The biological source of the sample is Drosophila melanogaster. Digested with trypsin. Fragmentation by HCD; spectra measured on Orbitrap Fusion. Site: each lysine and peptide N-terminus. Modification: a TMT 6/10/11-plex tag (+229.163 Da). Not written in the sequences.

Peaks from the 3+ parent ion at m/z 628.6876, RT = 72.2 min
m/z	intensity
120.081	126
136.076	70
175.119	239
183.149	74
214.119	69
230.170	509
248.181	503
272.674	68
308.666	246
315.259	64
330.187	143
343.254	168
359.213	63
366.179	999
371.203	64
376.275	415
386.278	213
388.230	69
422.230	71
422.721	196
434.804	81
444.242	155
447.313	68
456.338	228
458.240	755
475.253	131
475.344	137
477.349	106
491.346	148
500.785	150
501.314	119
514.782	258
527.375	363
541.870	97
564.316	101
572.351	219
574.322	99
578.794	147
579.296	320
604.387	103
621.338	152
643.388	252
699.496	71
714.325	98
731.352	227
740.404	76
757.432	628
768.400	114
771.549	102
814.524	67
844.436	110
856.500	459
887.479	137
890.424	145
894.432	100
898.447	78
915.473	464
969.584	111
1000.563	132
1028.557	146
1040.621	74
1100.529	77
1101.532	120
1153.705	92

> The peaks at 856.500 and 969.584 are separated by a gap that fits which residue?
The gap amounts to 113.084; the matching residue is leucine or isoleucine (L/I) at residue mass 113.084.

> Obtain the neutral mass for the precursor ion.
From (m/z − 1.00728) × 3 we get 1883.041 Da.

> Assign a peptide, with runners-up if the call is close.
RDDDIAIVNAAINVR, firm, 99%

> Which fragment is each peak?
y1 at 175.119 | int. VN at 214.119 | tag ion at 230.170 | b3++ at 308.666 | b4++ at 366.179 | y3-NH3 at 371.203 | y3 at 388.230 | b5++ at 422.721 | b6++ at 458.240 | y4 at 501.314 | b7++ at 514.782 | b8++ at 564.316 | y5 at 572.351 | b9++ at 621.338 | y6 at 643.388 | b4-NH3 at 714.325 | b4 at 731.352 | y7-NH3 at 740.404 | y7 at 757.432 | b5 at 844.436 | y8 at 856.500 | a6 at 887.479 | b6-NH3 at 898.447 | b6 at 915.473 | y9 at 969.584 | a7 at 1000.563 | b7 at 1028.557 | y10 at 1040.621 | y11 at 1153.705

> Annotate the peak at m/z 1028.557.
Ion b7 is the peak at m/z 1028.557: the first 7 residues (RDDDIAI), charge 1+.

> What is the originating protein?
Xanthine dehydrogenase (ry, P10351), residues 429 to 443.

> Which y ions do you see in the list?
y1, y3, y4, y5, y6, y7, y8, y9, y10 and y11.